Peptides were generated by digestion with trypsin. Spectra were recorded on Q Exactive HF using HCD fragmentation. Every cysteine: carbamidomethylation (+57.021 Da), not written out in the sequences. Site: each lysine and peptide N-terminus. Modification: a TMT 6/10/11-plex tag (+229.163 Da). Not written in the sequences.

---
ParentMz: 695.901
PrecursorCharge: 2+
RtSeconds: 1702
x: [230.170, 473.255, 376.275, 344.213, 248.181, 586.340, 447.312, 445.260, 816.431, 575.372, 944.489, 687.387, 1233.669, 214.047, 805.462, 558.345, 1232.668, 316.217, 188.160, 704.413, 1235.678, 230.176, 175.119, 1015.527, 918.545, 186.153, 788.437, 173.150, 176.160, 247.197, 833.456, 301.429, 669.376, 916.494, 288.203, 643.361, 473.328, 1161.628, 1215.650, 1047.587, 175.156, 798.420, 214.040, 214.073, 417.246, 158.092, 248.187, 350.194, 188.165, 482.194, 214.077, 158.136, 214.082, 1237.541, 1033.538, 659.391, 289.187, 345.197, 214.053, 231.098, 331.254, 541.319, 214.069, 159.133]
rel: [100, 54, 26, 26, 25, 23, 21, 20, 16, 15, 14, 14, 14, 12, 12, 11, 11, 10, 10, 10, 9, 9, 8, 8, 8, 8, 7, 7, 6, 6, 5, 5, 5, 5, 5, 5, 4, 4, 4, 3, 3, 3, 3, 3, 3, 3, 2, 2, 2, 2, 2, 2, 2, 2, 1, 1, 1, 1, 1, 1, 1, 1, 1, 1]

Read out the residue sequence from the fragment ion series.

The neutral mass calculated from the precursor m/z 695.901 and charge 2+ is 1389.787 Da.

y ladder as read from the C-terminus, with water plus a proton (19.018) as the base:
y1 376.275: +357.257 = K(+229.16)
y2 447.312: +71.037 = A
y3 575.372: +128.060 = Q
y4 704.413: +129.041 = E
y5 805.462: +101.049 = T
y6 918.545: +113.083 = L/I
y7 1047.587: +129.042 = E
Remaining mass between the last y ion and MH+: 343.21 = N with the terminal +229.16

b series | from N-terminus | start H+ (1.007):
b1 344.213: +343.206 = N with the terminal +229.16
b2 473.255: +129.042 = E
b3 586.340: +113.085 = L/I
b4 687.387: +101.047 = T
b5 816.431: +129.044 = E
b6 944.489: +128.058 = Q
b7 1015.527: +71.038 = A
MH+ minus water minus the last b ion: 357.26 = K(+229.16)

Result: NELTEQAK, 1389.787 Da (calculated). Telling L from I takes more than these masses.

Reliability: 99%
Identified fragments: y_1 376.275 | y_2 447.312 | y_3 575.372 | y_4 704.413 | y_5 805.462 | y_6 918.545 | y_7 1047.587 | b_1 344.213 | b_2 473.255 | b_3 586.340 | b_4 687.387 | b_5 816.431 | b_6 944.489 | b_7 1015.527 | y_5-NH3 788.437 | b_4-H2O 669.376 | b_5-H2O 798.420 | a_1 316.217 | a_2 445.260 | a_3 558.345 | a_4 659.391 | a_6 916.494 | int TE 231.098 | tag ion 230.170